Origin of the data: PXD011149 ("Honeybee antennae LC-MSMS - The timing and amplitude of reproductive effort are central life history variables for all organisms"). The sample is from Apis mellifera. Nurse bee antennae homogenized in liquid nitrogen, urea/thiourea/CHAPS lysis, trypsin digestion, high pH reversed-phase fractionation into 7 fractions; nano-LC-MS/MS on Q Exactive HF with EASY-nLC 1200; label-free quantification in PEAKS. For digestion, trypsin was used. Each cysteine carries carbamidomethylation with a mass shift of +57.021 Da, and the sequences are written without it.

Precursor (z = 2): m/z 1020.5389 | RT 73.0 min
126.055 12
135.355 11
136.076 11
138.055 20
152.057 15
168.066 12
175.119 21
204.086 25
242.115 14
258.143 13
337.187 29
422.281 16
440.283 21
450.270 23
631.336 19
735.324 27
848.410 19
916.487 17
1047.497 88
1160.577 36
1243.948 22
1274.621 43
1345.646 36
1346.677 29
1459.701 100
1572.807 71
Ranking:
- IGPSILNANLAQLSEESQR: near certain
Modifications: none | Chemical formula: C86H146N26O31 | Error: -0.7 ppm | Matched intensity: 66% | Cleavages seen: 9 of 18 | Source protein: Ribulose-phosphate 3-epimerase (LOC107965225, A0A7M7MRC6) | Protein positions: 9-27 | Neutral mass: 2039.063 Da
Identified fragments:
- 175.119: y1+
- 735.324: y6+
- 848.410: y7+
- 1047.497: y9+
- 1160.577: y10+
- 1274.621: y11+
- 1345.646: y12+
- 1459.701: y13+
- 1572.807: y14+
- 337.187: b4-H2O+
- 450.270: b5-H2O+